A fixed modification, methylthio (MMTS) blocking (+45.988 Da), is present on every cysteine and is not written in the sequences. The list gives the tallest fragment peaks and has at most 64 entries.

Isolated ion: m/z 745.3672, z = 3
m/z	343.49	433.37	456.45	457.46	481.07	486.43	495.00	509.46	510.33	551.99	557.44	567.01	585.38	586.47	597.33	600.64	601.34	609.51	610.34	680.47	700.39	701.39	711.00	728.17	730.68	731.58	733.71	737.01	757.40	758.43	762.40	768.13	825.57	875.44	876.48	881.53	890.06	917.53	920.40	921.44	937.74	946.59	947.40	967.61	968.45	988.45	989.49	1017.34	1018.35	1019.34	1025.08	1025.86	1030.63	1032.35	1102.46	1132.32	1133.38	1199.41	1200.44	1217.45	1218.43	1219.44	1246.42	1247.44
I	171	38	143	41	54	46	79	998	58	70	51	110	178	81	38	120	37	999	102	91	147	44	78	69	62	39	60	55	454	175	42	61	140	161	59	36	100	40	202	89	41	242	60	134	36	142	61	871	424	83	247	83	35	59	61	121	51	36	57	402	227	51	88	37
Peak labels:
456.45,y4
585.38,y5
700.39,y6
757.40,y7
920.40,y8
1017.34,y9
509.46,y9^2+
1132.32,y10
567.01,y10^2+
1246.42,y11
680.47,y12^2+
737.01,y13^2+
967.61,y17^2+
1025.08,y18^2+
486.43,b5
762.40,b7
875.44,b8
988.45,b9
495.00,b9^2+
1102.46,b10
551.99,b10^2+
1217.45,b11
609.51,b11^2+
768.13,b14^2+
825.57,b15^2+
890.06,b16^2+
946.59,b17^2+
1030.63,b19^2+
597.33,b6-18
600.64,b11-18^2+ or b11-17^2+
457.46,y4 isotope
586.47,y5 isotope
701.39,y6 isotope
758.43,y7 isotope
876.48,b8 isotope
921.44,y8 isotope
989.49,b9 isotope
1018.35,y9 isotope
1133.38,y10 isotope
1218.43,b11 isotope
1247.44,y11 isotope
Assignment: GKDGKEFLLNDPYGDELPAR
Assignment confidence: 90%
Chemical formula: C99H152N26O33
Monoisotopic mass: 2233.1015 Da
Precursor mass error: -9.7 ppm
Cleavages seen: 15 of 19

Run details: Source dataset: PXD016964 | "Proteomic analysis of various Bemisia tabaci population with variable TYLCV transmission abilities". Taxonomy: Bemisia tabaci. Protease used: trypsin. Note that the instrument was LTQ Orbitrap Velos. Expect fragment mass errors of up to 0.5 m/z.